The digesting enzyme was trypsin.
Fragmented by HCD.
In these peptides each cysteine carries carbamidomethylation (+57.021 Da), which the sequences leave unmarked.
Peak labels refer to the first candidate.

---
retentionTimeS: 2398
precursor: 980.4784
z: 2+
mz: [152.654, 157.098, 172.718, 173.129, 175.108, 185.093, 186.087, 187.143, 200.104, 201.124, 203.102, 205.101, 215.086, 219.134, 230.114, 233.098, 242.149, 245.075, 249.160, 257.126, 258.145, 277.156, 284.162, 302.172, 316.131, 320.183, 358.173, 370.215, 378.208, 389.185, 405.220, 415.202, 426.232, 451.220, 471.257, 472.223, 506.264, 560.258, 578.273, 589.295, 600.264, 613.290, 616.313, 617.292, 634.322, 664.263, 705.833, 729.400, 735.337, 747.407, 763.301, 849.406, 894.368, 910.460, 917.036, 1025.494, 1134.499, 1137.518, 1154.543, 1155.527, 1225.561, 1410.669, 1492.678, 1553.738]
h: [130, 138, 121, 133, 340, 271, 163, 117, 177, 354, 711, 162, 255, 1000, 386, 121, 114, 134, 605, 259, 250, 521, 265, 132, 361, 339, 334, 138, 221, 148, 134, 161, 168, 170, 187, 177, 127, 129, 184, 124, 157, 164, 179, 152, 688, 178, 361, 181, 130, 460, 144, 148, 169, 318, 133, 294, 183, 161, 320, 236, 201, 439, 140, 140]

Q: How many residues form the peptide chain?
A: Number of residues: 17.

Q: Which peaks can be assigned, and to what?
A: y2 at 219.134; y3 at 320.183; y4 at 451.220; b2 at 277.156; b3 at 378.208; b4 at 506.264; b5 at 634.322; b6 at 747.407; b7 at 910.460; b8 at 1025.494; b9 at 1154.543; b10 at 1225.561; b12 at 1410.669; y2-H2O at 201.124; y3-H2O at 302.172; y6-H2O at 589.295; b5-H2O at 616.313; b5-NH3 at 617.292; b6-H2O at 729.400; b9-NH3 at 1137.518; b13-NH3 at 1492.678; a2 at 249.160; internal GV at 157.098; internal TT-CO at 175.108; internal TT-H2O at 185.093; internal QG at 186.087; internal AQ at 200.104; internal TT at 203.102; internal MT-CO at 205.101; internal MT-H2O at 215.086; internal TQ at 230.114; internal MT at 233.098; internal QL at 242.149; internal DE at 245.075; internal QQ at 257.126; internal TQQ at 358.173; internal GVMT at 389.185; internal ITQQ at 471.257

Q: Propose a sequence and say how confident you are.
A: YITQQLYDEAQGVMTTV
Reliability: secure, 99%

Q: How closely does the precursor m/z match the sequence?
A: Theoretical m/z 980.4720; mass error +6.5 ppm.